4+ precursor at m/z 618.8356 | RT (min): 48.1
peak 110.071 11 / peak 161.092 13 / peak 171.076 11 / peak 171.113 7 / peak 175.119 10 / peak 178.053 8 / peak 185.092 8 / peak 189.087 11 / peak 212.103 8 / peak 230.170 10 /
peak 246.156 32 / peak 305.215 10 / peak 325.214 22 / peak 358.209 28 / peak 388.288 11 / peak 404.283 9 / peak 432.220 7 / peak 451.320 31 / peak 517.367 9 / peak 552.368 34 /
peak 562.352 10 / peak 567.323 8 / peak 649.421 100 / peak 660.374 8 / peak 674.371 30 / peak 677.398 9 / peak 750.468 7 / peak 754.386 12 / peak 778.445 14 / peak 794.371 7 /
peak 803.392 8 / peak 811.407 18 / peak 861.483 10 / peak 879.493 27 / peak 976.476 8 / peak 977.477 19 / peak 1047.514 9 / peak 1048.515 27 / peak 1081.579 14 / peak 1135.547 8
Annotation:
y1+ +K(+304.21) 451.320
y2+ +T 552.368
y3+ +P 649.421
y3++ 325.214
y4+ +T 750.468
b8++ 674.371
b9++ +C(+57.02) 754.386
b10++ +N 811.407
cleaved tag 305.215
Best match: VDQREWTK(+304.21)C(+57.02)NTTPTK(+304.21)
Confidence: 0.99
Mods: a TMTpro tag on K8, carbamidomethylation on C9 and a TMTpro tag on K15 | Mass error: +1.8 ppm | Intensity explained: 41% | Source protein: Titin (Ttn, A2ASS6) | Taxon: Mus musculus | Neutral mass: 2471.313 Da | Order not fixed by the main ion series: V1-K8

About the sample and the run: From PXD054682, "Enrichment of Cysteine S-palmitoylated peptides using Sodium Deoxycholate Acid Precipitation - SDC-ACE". Organisms in this study: Acyrthosiphon pisum and Mus musculus. Sample conditions: material: tissue membrane protein fraction (pooled TMT mix of six tissues); tmt channels: kidney, heart, brain, liver, brown adipose tissue, white adipose tissue (2 replicates each), tissue mixture; extract: SDC-ACE enriched de-palmitoylated peptides; method: TMTpro labelling, high pH RP fractionation, Orbitrap Exploris 480, HCD; fraction: high pH fraction 04. Protease for the digest: trypsin. Ions fragmented via HCD.